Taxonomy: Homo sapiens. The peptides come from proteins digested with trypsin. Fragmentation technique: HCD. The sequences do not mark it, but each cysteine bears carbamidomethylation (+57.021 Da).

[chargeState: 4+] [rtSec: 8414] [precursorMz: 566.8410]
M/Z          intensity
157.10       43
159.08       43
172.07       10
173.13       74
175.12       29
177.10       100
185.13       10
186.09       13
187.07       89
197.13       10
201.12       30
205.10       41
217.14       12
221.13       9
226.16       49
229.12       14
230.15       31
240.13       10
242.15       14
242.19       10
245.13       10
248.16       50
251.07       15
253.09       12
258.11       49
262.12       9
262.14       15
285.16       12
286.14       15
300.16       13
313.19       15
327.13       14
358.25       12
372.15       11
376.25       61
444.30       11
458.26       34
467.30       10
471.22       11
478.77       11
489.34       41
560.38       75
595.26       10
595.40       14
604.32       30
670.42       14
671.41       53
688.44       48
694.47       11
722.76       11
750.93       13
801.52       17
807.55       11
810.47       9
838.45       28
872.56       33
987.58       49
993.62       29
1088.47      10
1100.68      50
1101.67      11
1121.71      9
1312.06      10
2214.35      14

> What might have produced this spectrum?
VGEANPKLQKVLDALQAIKTK [high]

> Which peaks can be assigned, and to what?
y5+ at 560.38; y3+ at 376.25; y6-NH3+ at 671.41; y10+ at 1100.68; y2+ at 248.16; int. GEA at 258.11; y9+ at 987.58; y6+ at 688.44; b2+ at 157.10; y4+ at 489.34; y8+ at 872.56; y6+++ at 230.15; y7+ at 801.52; int. ALQ at 313.19; b3+ at 286.14; int. PKLQK at 595.40; y6-H2O+ at 670.42; int. LDA at 300.16; y3-H2O+ at 358.25; int. GEAN at 372.15; b5+ at 471.22; int. PKLQ at 467.30

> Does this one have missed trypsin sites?
3, namely after K7, K10 and K19.

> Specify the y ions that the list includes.
y2, y3, y4, y5, y6, y7, y8, y9 and y10.

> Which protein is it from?
Carbonic anhydrase 1 (CA1, P00915), residues 151 to 171.

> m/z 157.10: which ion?
The ion b2+ accounts for m/z 157.10: the first 2 residues (VG), charge 1+.